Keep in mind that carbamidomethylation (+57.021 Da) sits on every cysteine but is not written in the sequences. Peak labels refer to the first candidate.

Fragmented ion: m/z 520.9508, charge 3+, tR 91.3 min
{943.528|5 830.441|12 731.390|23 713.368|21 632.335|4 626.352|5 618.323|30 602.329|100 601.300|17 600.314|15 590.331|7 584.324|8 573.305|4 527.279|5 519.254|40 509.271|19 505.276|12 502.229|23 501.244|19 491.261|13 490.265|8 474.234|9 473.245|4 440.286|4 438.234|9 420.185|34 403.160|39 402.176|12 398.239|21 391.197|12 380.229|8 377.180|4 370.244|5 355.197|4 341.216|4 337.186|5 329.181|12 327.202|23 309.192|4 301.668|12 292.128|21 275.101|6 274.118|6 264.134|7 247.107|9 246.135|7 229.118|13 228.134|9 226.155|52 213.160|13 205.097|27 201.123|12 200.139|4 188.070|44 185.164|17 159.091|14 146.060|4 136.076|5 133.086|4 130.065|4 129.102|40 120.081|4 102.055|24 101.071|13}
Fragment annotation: y1 (205.097), y3 (377.180), y4 (505.276), y5 (602.329), y5++ (301.668), y7 (830.441), y8 (943.528), b2 (292.128), b3 (420.185), b4 (519.254), b5 (618.323), y5-H2O (584.324), y11-H2O++ (626.352), b2-H2O (274.118), b2-NH3 (275.101), b3-H2O (402.176), b3-NH3 (403.160), b4-H2O (501.244), b4-NH3 (502.229), b5-H2O (600.314), b5-NH3 (601.300), a1 (101.071), a2 (264.134), a4 (491.261), a5 (590.331), VL-CO internal (185.164), QV-CO internal (200.139), VE-CO internal (201.123), VL internal (213.160), PK internal (226.155), QV internal (228.134), VE internal (229.118), QVV internal (327.202), EPK-H2O internal (337.186), EPK internal (355.197), YQV internal (391.197), PKTA internal (398.239), QVVL internal (440.286), YQVV internal (490.265), imm(E) (102.055), imm(Y) (136.076), imm(W) (159.091)
Assignment: QYQVVLVEPKTAW
ID confidence: 0.99
Lower-ranked matches: n/a
Chemical formula: C74H113N17O20; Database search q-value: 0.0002; Protein: 2',3'-cyclic-nucleotide 3'-phosphodiesterase (CNP, P09543); Organism: Homo sapiens

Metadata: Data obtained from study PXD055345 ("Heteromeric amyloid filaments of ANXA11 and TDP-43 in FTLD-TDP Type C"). Source organism: Homo sapiens. The sample: material: prefrontal cortex, sarkosyl-insoluble filament extract; clinical group: FTLD-TDP type C; extract: sarkosyl-insoluble, chymotrypsin digest; fraction: 1. Cleaved with chymotrypsin. The peptide ions were fragmented by HCD; the mass spectrometer was Q Exactive Plus.